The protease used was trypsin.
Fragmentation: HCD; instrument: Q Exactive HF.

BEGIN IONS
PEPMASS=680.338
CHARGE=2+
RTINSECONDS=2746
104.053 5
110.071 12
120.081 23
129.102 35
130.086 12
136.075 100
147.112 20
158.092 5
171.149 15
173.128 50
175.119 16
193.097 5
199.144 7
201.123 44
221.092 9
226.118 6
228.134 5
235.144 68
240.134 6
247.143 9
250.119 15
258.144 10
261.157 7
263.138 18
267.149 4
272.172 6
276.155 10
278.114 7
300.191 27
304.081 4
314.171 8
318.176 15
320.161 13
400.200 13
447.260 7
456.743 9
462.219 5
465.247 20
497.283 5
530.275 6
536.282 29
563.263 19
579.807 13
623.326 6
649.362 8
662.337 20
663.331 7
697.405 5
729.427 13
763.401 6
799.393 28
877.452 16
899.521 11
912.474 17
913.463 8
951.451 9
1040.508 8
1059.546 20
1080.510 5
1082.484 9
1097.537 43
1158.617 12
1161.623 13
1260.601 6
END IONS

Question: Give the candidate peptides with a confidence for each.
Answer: VYGYNNIAFGNK
Posterior probability: 99%
Next best: none

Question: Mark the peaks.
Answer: 120.081 -> imm(F), 129.102 -> y1-H2O, 130.086 -> y1-NH3, 136.075 -> imm(Y), 147.112 -> y1, 193.097 -> internal-YG-CO, 221.092 -> internal-YG, 228.134 -> internal-NI, 235.144 -> a2, 250.119 -> internal-YN-CO, 261.157 -> y2, 263.138 -> b2, 278.114 -> internal-YN, 318.176 -> y3, 320.161 -> b3, 465.247 -> y4, 536.282 -> y5, 649.362 -> y6, 763.401 -> y7, 877.452 -> y8, 1040.508 -> y9, 1080.510 -> y10-NH3, 1082.484 -> b10-NH3, 1097.537 -> y10, 1260.601 -> y11
Probable co-eluting peptide: SIVFLHVTGEEK, 2+, precursor 679.87. Ions: 201.123 -> b2, 276.155 -> y2, 300.191 -> b3, 447.260 -> b4, 462.219 -> y4, 563.263 -> y5, 662.337 -> y6, 697.405 -> b6, 799.393 -> y7, 912.474 -> y8, 1059.546 -> y9, 1158.617 -> y10